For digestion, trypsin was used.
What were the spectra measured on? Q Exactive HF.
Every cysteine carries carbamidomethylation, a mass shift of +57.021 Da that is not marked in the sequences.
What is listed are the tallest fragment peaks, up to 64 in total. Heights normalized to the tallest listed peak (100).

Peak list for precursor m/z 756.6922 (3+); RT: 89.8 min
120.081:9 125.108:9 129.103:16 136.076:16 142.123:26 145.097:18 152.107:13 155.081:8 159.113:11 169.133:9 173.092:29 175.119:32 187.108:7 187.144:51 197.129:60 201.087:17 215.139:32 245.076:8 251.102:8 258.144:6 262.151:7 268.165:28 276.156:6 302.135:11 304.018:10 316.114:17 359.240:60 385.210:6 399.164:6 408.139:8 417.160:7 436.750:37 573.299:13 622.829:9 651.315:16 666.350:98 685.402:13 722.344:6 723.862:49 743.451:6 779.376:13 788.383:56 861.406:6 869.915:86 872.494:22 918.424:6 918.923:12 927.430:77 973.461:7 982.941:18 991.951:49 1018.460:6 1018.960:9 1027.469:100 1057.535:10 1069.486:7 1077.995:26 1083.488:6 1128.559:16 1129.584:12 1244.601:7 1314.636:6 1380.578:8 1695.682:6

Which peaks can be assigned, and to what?
- y1, 175.119
- y3, 359.240
- y6, 743.451
- y7, 872.494
- y7++, 436.750
- y10++, 573.299
- y11++, 622.829
- y12++, 666.350
- y13++, 723.862
- y14++, 788.383
- y15++, 869.915
- y16++, 927.430
- y17++, 991.951
- y18++, 1027.469
- y19++, 1077.995
- b2, 215.139
- y9-NH3, 1057.535
- y10-NH3, 1128.559
- y14-H2O++, 779.376
- y15-NH3++, 861.406
- y16-H2O++, 918.424
- y16-NH3++, 918.923
- y17-H2O++, 982.941
- y18-H2O++, 1018.460
- y18-NH3++, 1018.960
- y19-NH3++, 1069.486
- b2-H2O, 197.129
- b3-H2O, 268.165
- a2, 187.144
- int. TA-CO, 145.097
- int. TA-H2O, 155.081
- int. SV-CO, 159.113
- int. TA, 173.092
- int. SV, 187.108
- int. AE, 201.087
- int. ED, 245.076
- int. SVA, 258.144
- int. TAE, 302.135
- int. AED, 316.114
- int. EDY, 408.139
- int. TAED, 417.160
- Y immonium, 136.076

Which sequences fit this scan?
LTAEDYEDSVASDERIDALR
Confidence in the match: very strong

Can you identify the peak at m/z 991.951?
m/z 991.951 corresponds to y17++, i.e. the last 17 residues (EDYEDSVASDERIDALR), charge 2+.

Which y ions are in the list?
y1, y3, y6, y7, y10, y11, y12, y13, y14, y15, y16, y17, y18 and y19.

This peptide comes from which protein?
2-methylcitrate dehydratase (prpD, A0AAI8MPE0), residues 362 to 381.

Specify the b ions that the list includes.
b2.